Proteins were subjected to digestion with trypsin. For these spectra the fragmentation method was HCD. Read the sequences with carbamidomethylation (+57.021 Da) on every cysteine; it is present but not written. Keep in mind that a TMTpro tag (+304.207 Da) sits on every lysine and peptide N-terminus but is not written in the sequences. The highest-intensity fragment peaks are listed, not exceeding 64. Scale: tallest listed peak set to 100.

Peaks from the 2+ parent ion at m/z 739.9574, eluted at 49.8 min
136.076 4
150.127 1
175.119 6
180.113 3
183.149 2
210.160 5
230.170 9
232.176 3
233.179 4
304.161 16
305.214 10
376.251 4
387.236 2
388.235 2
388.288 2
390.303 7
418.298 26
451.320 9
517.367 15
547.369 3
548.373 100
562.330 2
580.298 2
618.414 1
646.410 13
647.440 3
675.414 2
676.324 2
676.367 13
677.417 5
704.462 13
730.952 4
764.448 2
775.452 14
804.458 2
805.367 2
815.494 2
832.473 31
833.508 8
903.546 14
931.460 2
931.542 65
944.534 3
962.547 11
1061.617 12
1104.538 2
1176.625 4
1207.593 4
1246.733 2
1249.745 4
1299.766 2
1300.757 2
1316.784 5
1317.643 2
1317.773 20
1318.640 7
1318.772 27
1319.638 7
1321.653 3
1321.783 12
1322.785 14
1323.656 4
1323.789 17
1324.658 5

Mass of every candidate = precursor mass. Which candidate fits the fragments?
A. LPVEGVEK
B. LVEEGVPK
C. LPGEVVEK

Answer: B

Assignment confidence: 99%
Explained peaks: {"y2": 548.373, "b6": 931.542, "b5": 832.473, "b1": 418.298, "b2": 517.367, "b4": 775.452, "a6": 903.546, "b3": 646.410, "y4": 704.462, "y7": 1061.617, "y6": 962.547, "whole tag": 305.214, "y1": 451.320, "y5": 833.508, "a1": 390.303, "precursor-H2O 2+": 730.952, "y6-H2O": 944.534, "y3": 647.440, "y5-H2O": 815.494, "a3": 618.414}